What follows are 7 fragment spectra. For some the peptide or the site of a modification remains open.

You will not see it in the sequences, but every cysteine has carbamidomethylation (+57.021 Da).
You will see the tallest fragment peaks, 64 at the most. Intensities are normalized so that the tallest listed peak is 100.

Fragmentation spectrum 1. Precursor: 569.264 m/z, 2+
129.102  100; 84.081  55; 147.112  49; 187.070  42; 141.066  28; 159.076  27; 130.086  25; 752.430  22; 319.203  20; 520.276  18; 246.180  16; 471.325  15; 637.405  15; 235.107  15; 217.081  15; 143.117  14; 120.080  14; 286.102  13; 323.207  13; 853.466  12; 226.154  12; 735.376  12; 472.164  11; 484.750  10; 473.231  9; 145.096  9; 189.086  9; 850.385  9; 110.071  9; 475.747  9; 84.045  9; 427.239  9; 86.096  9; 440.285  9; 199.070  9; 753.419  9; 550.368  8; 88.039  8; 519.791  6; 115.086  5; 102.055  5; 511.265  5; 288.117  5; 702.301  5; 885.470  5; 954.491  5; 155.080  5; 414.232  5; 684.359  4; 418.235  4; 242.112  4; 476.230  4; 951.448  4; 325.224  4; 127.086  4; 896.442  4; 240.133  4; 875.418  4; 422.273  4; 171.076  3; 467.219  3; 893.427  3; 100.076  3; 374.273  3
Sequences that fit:
#1 ADTDS[Phospho]PPKVK (0.99)
PTMs: phosphorylation on S5
Formula: C45H77N12O20P
Calculated monoisotopic mass: 1136.5115 Da
Fragment assignments: 84.081 immonium K-NH3 | 88.039 immonium D | 129.102 y1-H2O | 130.086 y1-NH3 | 147.112 y1 | 159.076 a2 | 187.070 b2 | 189.086 int(DT-CO) | 199.070 int(DT-H2O) | 217.081 int(DT) | 226.154 int(PK) | 246.180 y2 | 288.117 b3 | 319.203 y6-H3PO4²⁺ | 323.207 int(PPK) | 325.224 int(PKV) | 374.273 y3 | 422.273 int(PPKV) | 427.239 y8-H3PO4²⁺ | 467.219 y8-H2O²⁺ | 471.325 y4 | 472.164 b5-H3PO4 | 476.230 y8²⁺ | 484.750 y9-H3PO4²⁺ | 520.276 parent-H3PO4²⁺ | 637.405 y6-H3PO4 | 735.376 y6 | 752.430 y7-H3PO4 | 853.466 y8-H3PO4 | 893.427 b9-H3PO4 | 951.448 y8

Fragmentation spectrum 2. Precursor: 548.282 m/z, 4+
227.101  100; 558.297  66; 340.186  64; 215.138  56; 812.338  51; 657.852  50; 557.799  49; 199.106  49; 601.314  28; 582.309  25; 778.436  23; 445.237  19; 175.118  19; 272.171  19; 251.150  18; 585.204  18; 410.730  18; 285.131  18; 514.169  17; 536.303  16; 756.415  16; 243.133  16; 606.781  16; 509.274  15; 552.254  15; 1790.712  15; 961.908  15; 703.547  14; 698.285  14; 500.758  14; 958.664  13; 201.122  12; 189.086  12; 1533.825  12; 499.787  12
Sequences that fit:
#1 LEPELPVLSPQS[Phospho]PTGHRPR (0.98)
PTMs: phosphorylation on S12
Formula: C93H153N28O31P
Calculated monoisotopic mass: 2189.0994 Da
Fragment assignments: 175.118 y1 | 199.106 int(PT) | 201.122 int(LS) | 215.138 a2 | 227.101 int(EP) | 243.133 b2 | 272.171 y2 | 340.186 b3 | 410.730 y7²⁺ | 445.237 y8-H3PO4²⁺ | 509.274 y9-H3PO4²⁺ | 536.303 int(PELPV) | 557.799 y10-H3PO4²⁺ | 558.297 y10-H3PO4²⁺ isotope | 582.309 b5 | 601.314 y11-H3PO4²⁺ | 606.781 y10²⁺ | 657.852 y12-H3PO4²⁺ | 778.436 b7

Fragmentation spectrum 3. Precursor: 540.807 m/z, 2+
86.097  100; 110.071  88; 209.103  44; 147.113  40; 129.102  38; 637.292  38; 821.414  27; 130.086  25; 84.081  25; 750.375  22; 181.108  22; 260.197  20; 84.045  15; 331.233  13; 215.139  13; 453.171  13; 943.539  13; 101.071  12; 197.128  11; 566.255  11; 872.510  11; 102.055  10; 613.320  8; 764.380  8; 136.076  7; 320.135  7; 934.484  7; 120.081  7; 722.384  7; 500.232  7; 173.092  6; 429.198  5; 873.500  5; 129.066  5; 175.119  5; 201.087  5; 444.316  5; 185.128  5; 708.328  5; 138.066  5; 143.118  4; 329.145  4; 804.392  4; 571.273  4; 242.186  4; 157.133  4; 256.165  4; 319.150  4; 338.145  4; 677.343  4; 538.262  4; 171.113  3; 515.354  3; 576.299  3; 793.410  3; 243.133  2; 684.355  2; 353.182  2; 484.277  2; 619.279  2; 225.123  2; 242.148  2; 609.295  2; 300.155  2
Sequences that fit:
#1 [Acetyl]-LT[Phospho]KTLAAIK (0.55)
#2 [Acetyl]-LTKT[Phospho]LAAIK (0.35)
Fragment assignments (first sequence): 84.081 immonium K-NH3 | 86.097 immonium L/I | 129.102 y1-H2O | 130.086 y1-NH3 | 147.113 y1 | 242.186 y2-H2O | 256.165 int(LAA) | 260.197 y2 | 331.233 y3 | 515.354 y5 | 538.262 a4 | 566.255 b4 | 722.384 a6 | 750.375 b6 | 793.410 a7 | 804.392 b7-NH3 | 821.414 b7

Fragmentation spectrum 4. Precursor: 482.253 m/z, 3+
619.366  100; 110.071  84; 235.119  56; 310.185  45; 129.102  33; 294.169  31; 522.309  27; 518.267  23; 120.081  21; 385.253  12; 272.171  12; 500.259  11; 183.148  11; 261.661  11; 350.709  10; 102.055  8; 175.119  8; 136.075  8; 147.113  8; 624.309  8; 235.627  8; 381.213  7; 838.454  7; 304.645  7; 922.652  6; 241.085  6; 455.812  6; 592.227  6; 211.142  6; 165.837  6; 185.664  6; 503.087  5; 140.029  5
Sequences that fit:
#1 HPTLS[Phospho]PIPHIPR (0.90)
#2 HPT[Phospho]LSPIPHIPR (0.05)
PTMs: phosphorylation on S5
Formula: C63H102N19O18P
Calculated monoisotopic mass: 1443.7388 Da
Fragment assignments (first sequence): 110.071 immonium H | 175.119 y1 | 183.148 int(PI-CO) | 211.142 int(PI) | 235.119 b2 | 261.661 y4²⁺ | 272.171 y2 | 310.185 y5²⁺ | 385.253 y3 | 518.267 b5-H3PO4 | 522.309 y4 | 619.366 y5

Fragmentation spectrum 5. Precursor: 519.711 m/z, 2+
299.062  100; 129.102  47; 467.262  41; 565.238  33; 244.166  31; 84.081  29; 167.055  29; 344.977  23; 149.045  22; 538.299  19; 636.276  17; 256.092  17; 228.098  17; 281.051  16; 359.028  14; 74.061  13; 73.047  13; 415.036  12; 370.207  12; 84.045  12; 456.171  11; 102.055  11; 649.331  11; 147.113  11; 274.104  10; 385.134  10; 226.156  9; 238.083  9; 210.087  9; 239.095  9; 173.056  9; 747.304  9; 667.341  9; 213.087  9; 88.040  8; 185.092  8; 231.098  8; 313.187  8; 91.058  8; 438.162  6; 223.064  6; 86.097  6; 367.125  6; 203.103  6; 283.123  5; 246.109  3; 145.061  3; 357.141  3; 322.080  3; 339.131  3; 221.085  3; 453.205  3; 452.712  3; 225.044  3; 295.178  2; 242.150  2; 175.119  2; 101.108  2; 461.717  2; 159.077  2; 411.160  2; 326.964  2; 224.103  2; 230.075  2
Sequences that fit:
#1 N[Deamidated]GTEAPGS[Phospho]PK (0.99)
PTMs: deamidation on N1 and phosphorylation on S8
Formula: C39H64N11O20P
Calculated monoisotopic mass: 1037.4067 Da
Fragment assignments: 74.061 immonium T | 84.045 immonium E-H2O | 84.081 immonium K-NH3 | 88.040 a1 | 101.108 immonium K | 102.055 immonium E | 129.102 y1-H2O | 145.061 a2 | 147.113 y1 | 173.056 b2 | 226.156 y2-H2O | 244.166 y2 | 246.109 a3 | 256.092 b3-H2O | 274.104 b3 | 283.123 y5²⁺ | 313.187 y3-H3PO4 | 322.080 int(PGS[Phospho]) | 370.207 y4-H3PO4 | 385.134 b4-H2O | 411.160 y3 | 456.171 b5-H2O | 467.262 y5-H3PO4 | 538.299 y6-H3PO4 | 565.238 y5 | 636.276 y6 | 667.341 y7-H3PO4 | 747.304 y7-H2O

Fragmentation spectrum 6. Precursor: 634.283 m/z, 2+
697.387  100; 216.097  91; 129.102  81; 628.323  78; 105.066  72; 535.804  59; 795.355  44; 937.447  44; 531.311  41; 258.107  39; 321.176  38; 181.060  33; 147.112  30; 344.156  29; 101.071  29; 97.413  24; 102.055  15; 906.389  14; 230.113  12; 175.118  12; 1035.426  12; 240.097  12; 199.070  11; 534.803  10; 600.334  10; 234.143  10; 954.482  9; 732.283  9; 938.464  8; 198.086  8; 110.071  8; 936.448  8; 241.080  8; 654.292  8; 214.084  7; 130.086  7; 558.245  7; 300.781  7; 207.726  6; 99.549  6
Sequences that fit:
#1 SQQEPS[Phospho]PISSK (0.99)
PTMs: phosphorylation on S6
Formula: C49H83N14O23P
Calculated monoisotopic mass: 1266.5493 Da
Fragment assignments: 101.071 immonium Q | 102.055 immonium E | 129.102 y1-H2O | 130.086 y1-NH3 | 147.112 y1 | 198.086 b2-H2O | 199.070 b2-NH3 | 216.097 b2 | 230.113 int(QE-CO) | 234.143 y2 | 240.097 int(QE-H2O) | 258.107 int(QE) | 321.176 y3 | 344.156 b3 | 531.311 y5 | 600.334 y6-H3PO4 | 697.387 y7-H3PO4 | 795.355 y7 | 906.389 y8-H2O | 954.482 y9-H3PO4 | 1035.426 y9-NH3

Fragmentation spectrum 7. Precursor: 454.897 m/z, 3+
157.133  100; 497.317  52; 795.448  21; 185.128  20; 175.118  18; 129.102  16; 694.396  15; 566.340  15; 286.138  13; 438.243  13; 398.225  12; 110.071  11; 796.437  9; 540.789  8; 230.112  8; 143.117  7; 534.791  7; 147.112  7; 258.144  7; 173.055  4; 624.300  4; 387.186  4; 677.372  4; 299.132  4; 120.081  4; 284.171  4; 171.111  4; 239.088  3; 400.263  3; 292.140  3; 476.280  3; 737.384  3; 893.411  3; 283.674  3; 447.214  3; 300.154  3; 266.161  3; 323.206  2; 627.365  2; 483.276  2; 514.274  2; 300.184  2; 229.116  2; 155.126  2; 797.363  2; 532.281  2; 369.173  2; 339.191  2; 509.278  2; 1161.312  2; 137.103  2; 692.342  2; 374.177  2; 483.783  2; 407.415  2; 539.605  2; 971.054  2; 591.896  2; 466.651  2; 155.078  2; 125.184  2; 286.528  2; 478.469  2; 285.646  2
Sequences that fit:
#1 AIDGLTQS[Phospho]PPKR (0.99)
PTMs: phosphorylation on S8
Formula: C55H96N17O21P
Calculated monoisotopic mass: 1361.6704 Da
Fragment assignments: 143.117 int(GL-CO) | 157.133 a2 | 171.111 int(GL) | 173.055 int(DG) | 175.118 y1 | 185.128 b2 | 229.116 int(ID) | 230.112 int(TQ) | 283.674 y5-H3PO4²⁺ | 286.138 int(IDG) | 300.154 b3 | 323.206 int(PPK) | 387.186 int(DGLT) | 398.225 y7-H3PO4²⁺ | 400.263 y3 | 447.214 y7²⁺ | 483.276 y9-H3PO4²⁺ | 483.783 y9-H3PO4²⁺ isotope | 497.317 y4 | 540.789 y10-H3PO4²⁺ | 566.340 y5-H3PO4 | 694.396 y6-H3PO4 | 795.448 y7-H3PO4

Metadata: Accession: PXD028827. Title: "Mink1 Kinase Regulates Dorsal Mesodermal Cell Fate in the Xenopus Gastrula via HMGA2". Sample source (organism): Xenopus tropicalis. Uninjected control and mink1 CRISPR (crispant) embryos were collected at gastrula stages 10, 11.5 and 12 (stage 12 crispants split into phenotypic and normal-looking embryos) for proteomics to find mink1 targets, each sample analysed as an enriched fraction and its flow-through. Mass spectrometer used: LTQ Orbitrap Elite.